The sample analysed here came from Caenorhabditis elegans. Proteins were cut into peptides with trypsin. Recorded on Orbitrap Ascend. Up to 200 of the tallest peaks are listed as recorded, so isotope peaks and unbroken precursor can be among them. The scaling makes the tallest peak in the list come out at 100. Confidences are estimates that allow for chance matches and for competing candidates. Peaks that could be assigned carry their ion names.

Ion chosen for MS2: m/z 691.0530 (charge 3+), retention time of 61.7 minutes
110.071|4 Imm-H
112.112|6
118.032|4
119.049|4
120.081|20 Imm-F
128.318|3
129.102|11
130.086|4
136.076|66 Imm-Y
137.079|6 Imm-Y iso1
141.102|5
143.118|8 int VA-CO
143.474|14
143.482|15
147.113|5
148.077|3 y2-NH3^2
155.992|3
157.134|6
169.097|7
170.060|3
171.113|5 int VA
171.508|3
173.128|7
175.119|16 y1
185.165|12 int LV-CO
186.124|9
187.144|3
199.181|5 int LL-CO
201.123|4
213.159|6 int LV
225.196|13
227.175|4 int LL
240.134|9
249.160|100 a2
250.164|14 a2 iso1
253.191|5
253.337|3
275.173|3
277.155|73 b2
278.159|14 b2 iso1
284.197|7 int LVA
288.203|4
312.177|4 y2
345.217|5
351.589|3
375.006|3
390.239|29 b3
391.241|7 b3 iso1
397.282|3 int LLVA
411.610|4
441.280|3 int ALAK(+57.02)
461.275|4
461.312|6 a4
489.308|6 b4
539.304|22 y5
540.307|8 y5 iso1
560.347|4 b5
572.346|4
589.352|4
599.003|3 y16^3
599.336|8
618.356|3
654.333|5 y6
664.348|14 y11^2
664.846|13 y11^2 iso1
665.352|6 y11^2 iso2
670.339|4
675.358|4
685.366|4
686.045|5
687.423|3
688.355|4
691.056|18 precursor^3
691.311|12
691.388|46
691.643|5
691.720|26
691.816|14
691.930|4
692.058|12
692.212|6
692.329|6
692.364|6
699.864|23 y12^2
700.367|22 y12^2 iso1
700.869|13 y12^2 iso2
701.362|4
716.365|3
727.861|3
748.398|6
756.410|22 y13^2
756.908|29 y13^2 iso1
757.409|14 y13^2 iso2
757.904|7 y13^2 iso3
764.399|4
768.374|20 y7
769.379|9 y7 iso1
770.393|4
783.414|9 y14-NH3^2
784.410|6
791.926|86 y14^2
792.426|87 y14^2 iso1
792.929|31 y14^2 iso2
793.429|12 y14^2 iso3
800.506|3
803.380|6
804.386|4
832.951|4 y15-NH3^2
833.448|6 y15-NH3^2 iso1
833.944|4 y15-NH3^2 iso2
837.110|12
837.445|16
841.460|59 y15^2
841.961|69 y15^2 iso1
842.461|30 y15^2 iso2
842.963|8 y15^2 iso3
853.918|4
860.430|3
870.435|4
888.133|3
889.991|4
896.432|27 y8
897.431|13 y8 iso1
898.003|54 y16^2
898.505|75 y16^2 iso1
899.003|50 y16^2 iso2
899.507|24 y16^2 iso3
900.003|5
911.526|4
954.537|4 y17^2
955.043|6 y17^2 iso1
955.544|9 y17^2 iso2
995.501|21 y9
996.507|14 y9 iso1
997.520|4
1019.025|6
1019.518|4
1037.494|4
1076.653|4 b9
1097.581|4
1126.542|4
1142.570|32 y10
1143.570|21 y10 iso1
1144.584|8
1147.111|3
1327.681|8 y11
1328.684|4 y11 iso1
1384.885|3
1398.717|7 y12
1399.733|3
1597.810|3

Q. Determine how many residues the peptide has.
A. Residue count: 18.

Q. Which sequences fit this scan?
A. YLLVALAK(+57.02)FVQNDGGLHR
Certainty: 0.90